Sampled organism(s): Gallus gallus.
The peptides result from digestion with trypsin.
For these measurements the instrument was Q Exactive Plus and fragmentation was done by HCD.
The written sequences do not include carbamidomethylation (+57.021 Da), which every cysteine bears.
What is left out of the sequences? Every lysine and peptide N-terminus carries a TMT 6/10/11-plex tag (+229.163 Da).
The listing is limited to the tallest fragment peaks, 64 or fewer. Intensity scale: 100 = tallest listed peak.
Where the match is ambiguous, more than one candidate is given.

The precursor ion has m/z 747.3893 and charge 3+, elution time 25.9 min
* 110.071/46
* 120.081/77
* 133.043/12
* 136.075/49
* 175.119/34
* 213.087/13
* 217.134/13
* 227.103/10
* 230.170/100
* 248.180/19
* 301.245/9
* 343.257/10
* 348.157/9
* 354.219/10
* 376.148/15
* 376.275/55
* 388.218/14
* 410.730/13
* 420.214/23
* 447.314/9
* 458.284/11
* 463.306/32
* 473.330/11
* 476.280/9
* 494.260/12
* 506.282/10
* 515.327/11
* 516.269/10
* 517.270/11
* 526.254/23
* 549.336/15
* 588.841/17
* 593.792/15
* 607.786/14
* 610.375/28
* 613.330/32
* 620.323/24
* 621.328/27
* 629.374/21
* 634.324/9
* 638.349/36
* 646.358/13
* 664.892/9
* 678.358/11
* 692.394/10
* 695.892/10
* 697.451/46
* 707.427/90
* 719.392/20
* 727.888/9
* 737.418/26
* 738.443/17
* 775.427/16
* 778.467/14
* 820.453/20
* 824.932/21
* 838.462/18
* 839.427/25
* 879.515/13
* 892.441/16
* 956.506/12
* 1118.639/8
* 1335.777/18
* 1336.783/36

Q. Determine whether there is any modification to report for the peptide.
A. Yes. Modification list: oxidation on M2.

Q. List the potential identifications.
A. VM[+15.9949]HPEPDYFTAPFSK - firm, 99%

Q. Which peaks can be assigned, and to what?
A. 376.275 = y1 +K; 463.306 = y2 +S; 610.375 = y3 +F; 707.427 = y4 +P; 354.219 = y4++; 778.467 = y5 +A; 879.515 = y6 +T; 476.280 = b2 +VM[+15.9949]; 613.330 = b3 +H; 839.427 = b5 +PE; 420.214 = b5++; 526.254 = b7++ +PD; 607.786 = b8++ +Y; 549.336 = b3-CH4SO; 775.427 = b5-CH4SO; 301.245 = a1; 376.148 = internal-PDY; 110.071 = Imm-H; 120.081 = Imm-F; 136.075 = Imm-Y; 230.170 = cleaved tag

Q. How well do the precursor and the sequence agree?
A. Expected m/z 747.3869; deviation +3.2 ppm.